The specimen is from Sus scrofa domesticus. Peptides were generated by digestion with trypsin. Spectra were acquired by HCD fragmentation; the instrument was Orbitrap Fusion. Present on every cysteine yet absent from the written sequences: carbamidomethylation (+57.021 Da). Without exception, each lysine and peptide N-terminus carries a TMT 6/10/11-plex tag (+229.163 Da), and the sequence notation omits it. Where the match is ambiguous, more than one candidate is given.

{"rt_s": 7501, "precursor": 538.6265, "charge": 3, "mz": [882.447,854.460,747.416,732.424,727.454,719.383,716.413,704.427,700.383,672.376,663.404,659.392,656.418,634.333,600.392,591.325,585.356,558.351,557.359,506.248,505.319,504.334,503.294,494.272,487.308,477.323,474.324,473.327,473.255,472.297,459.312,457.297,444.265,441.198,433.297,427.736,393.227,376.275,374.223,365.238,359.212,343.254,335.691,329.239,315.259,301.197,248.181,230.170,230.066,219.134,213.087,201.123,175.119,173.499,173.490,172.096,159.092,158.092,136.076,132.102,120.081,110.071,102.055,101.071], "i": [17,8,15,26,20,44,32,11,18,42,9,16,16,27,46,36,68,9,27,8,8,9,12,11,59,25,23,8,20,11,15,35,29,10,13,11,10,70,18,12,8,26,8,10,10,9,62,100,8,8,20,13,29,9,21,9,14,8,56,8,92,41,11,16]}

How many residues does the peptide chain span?
12 amino acid residues.

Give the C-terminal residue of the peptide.
Arginine, written R.

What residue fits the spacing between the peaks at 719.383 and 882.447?
A residue mass of 163.063, that of tyrosine (Y), matches the observed gap of 163.064.

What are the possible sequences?
INQFYGAPTAFR [0.99]

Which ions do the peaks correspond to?
101.071: immonium Q, 120.081: immonium F, 136.076: immonium Y, 158.092: y1-17, 175.119: y1, 230.170: tag ion, 315.259: a1, 343.254: b1, 393.227: y3, 457.297: b2, 494.272: y4, 557.359: a3, 585.356: b3, 591.325: y5, 704.427: a4, 719.383: y7, 732.424: b4, 882.447: y8

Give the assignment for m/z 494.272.
m/z 494.272 is assigned as y4, that is, the last 4 residues (TAFR), charge 1+.

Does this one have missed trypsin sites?
Zero missed sites.

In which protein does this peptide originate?
Acetyl-coenzyme A synthetase (ACSS1, A0A4X1V6Y3), residues 365 to 376 (shared; other genes: 7).

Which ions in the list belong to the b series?
b1, b2, b3 and b4.